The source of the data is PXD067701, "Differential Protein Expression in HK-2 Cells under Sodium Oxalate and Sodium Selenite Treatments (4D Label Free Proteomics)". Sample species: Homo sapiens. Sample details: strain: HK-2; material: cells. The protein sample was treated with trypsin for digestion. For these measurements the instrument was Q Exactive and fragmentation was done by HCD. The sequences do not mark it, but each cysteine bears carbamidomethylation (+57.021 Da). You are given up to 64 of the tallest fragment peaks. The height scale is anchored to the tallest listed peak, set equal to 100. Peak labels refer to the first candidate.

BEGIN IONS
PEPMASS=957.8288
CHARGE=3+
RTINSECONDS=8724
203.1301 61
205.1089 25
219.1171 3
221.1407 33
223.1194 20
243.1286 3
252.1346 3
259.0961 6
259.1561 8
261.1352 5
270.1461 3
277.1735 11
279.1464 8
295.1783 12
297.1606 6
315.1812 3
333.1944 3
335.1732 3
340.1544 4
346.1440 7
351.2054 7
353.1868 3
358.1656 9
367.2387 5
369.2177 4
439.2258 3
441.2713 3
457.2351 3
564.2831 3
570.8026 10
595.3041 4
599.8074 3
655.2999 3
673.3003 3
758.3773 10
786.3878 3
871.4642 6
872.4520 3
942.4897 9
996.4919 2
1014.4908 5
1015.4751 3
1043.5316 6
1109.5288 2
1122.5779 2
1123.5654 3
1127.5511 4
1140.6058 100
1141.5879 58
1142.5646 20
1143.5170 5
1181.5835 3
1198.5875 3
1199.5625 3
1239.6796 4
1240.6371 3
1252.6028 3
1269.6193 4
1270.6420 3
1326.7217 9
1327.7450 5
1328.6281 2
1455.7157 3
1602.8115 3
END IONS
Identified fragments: 595.3041 [y4], 758.3773 [y5 +Y], 871.4642 [y6 +I], 942.4897 [y7 +A], 1043.5316 [y8 +T], 1140.6058 [y9 +P], 570.8026 [y9++], 1239.6796 [y10 +V], 1326.7217 [y11 +S], 1455.7157 [y12 +E], 1602.8115 [y13 +F], 259.0961 [b2 +EE], 358.1656 [b3 +V], 457.2351 [b4 +V], 673.3003 [b6 +SE], 786.3878 [b7 +L], 1014.4908 [b10 +GNG], 1127.5511 [b11 +I], 1198.5875 [b12 +A], 1269.6193 [b13 +A], 1122.5779 [y9-H2O], 1123.5654 [y9-NH3], 340.1544 [b3-H2O], 439.2258 [b4-H2O], 655.2999 [b6-H2O], 1109.5288 [b11-H2O], 1181.5835 [b12-NH3], 1252.6028 [b13-NH3], 252.1346 [internal PTA-H2O], 270.1461 [internal PTA], 369.2177 [internal VPTA]
Match: EEVVSELGNGIAAFESVPTAIYCFLR
Confidence: confident
Other candidates: nothing close
Precursor error: +16.9 ppm | Intensity explained: 41% | Taxon: Homo sapiens | Order taken from the database: S5-E6, G8-G10, C23-R26